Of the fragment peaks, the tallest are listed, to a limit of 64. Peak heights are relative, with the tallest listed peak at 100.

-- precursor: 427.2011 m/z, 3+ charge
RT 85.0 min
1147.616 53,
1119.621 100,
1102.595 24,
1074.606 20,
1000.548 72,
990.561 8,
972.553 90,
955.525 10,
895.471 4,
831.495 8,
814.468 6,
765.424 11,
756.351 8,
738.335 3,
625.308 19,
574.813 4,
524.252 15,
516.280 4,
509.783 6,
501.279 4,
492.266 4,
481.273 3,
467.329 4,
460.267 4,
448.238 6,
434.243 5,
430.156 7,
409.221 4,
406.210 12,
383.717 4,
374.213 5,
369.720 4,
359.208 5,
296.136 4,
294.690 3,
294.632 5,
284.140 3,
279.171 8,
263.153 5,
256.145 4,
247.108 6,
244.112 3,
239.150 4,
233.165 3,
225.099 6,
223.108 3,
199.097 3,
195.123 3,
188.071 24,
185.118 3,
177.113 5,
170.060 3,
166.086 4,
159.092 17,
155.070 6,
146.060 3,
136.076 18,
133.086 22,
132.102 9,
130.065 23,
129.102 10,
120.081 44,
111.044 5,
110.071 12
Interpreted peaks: y4+ 625.308, y5+ +M 756.351, b2+ +HS 225.099, b3+ +A 296.136, b4+ +L 409.221, b5+ +D 524.252, H immonium 110.071, Y immonium 136.076, W immonium 159.092
Possible identities:
* HSALDMTRYW (prob. 0.90)
Mods: none
Elemental formula: C57H82N16O16S
Mass error: -0.1 ppm
Intensity explained: 13%
Protein: RING finger and CHY zinc finger domain-containing protein 1 (RCHY1, Q96PM5)
Order taken from the database: H1-S2, T7-W10

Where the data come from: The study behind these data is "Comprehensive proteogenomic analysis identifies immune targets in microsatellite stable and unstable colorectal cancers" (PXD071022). The sample is from Homo sapiens. Recorded for this sample: material: primary tumor tissue (colon); clinical group: colorectal adenocarcinoma; extract: HLA class I peptides (W6/32 immunoprecipitation). No protease was added before measurement. Spectra were acquired on Orbitrap Ascend.